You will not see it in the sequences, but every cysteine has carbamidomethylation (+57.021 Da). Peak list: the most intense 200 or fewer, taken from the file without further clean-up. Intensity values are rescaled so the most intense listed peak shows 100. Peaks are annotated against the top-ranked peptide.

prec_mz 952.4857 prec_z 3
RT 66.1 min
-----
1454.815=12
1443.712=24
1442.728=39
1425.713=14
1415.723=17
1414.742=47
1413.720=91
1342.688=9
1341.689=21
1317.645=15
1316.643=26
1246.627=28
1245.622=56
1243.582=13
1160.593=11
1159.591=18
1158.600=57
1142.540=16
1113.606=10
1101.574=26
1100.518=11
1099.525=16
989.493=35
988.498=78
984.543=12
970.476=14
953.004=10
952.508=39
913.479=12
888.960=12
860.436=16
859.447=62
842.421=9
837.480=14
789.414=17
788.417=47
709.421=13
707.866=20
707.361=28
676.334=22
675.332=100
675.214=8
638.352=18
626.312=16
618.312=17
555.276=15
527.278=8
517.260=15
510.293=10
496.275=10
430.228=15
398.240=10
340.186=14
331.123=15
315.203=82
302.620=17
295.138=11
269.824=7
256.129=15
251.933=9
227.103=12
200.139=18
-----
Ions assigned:
315.20  y3 +PAK
430.23  y4 +D
517.26  y5 +S
618.31  y6 +T
675.33  y7 +G
788.42  y8 +I
859.45  y9 +A
988.50  y10 +E
1101.57  y11 +L
1158.60  y12 +G
1245.62  y13 +S
1316.64  y14 +A
1413.72  y15 +P
707.36  y15²⁺
200.14  b2 +AK
709.42  b7
837.48  b8 +Q
984.54  b9 +F
1341.69  b14
1442.73  b15 +T
842.42  y9-NH3
970.48  y10-H2O
1425.71  b15-NH3
227.10  internal PE
256.13  internal PAS
331.12  internal GGDT
340.19  internal PEL
510.29  internal PELGI
555.28  internal PASGLE
638.35  internal PELGIQ
676.33  y7+i
707.87  y15²⁺+i
789.41  y8+i
989.49  y10+i
1246.63  y13+i
1317.65  y14+i
1342.69  b14+i
Possible identities:
- AKPELGIQFGAGGDTPASGLEAIGTSDPAK - near certain, 99%
Modified residues: none
Formula: C124H199N33O44
Precursor mass error: +0.1 ppm
Explained intensity: 74%
Source protein: Zn(2)-C6 fungal-type domain-containing protein (ASPBRDRAFT_54896, A0A1L9UJ56)
Taxon: Aspergillus brasiliensis
Precursor neutral mass: 2854.435 Da
Stretches of unproven order: A1-K2, P3-I7, G10-D14, P28-K30

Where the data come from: This sample is of Aspergillus brasiliensis CBS 101740 origin. Sample conditions: strain: CBS 101740; material: conidia; treatment: pulsed light; dose: 1.24 J/cm2. Proteolysis: trypsin. Recorded on Q Exactive HF.